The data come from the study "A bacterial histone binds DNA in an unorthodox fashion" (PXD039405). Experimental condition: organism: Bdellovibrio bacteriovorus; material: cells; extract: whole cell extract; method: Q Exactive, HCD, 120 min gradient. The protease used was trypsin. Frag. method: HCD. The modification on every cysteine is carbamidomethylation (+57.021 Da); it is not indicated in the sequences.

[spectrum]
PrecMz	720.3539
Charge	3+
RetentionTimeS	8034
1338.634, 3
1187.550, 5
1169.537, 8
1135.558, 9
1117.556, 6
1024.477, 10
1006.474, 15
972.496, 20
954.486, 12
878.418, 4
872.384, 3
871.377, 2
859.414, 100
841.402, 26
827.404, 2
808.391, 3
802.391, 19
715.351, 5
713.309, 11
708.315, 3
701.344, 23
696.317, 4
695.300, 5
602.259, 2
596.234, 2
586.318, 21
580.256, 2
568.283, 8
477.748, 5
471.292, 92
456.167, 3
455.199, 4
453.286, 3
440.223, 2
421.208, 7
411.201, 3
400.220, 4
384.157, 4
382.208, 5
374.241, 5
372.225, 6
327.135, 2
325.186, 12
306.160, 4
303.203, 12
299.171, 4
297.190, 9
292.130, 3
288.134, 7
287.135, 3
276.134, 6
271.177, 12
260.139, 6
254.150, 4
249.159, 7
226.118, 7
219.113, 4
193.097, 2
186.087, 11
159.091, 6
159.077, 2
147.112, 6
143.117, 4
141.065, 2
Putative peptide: GAGLTWFAGYYLGTDDPAGVK
Probability: 0.99
Molecular formula: C101H143N23O30 | Matched intensity: 84% | Bonds covered: 13 of 20 | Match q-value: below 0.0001 | Protein: Porin (Bd0425, Q6MQN6) | Location: 198-218 | Species: Bdellovibrio bacteriovorus | Precursor neutral mass: 2158.040 Da | Order taken from the database: G1-G3, W6-Y10, G19-V20
Ion assignments: 147.112 [y1], 303.203 [y3], 374.241 [y4], 471.292 [y5], 586.318 [y6], 701.344 [y7], 802.391 [y8], 859.414 [y9], 972.496 [y10], 1135.558 [y11], 568.283 [y11^2+], 186.087 [b3], 299.171 [b4], 400.220 [b5], 1024.477 [b10], 1187.550 [b11], 841.402 [y9-H2O], 421.208 [y9-H2O^2+], 954.486 [y10-H2O], 477.748 [y10-H2O^2+], 1117.556 [y11-H2O], 382.208 [b5-H2O], 715.351 [b7-H2O], 1006.474 [b10-H2O], 1169.537 [b11-H2O], 271.177 [a4], 372.225 [a5], 141.065 [internal-GT-H2O], 159.077 [internal-GT], 219.113 [internal-FA], 226.118 [internal-PAG], 260.139 [internal-TW-CO], 276.134 [internal-FAG], 288.134 [internal-TW], 292.130 [internal-AGY], 325.186 [internal-PAGV], 327.135 [internal-YY], 384.157 [internal-GYY], 159.091 [imm. W]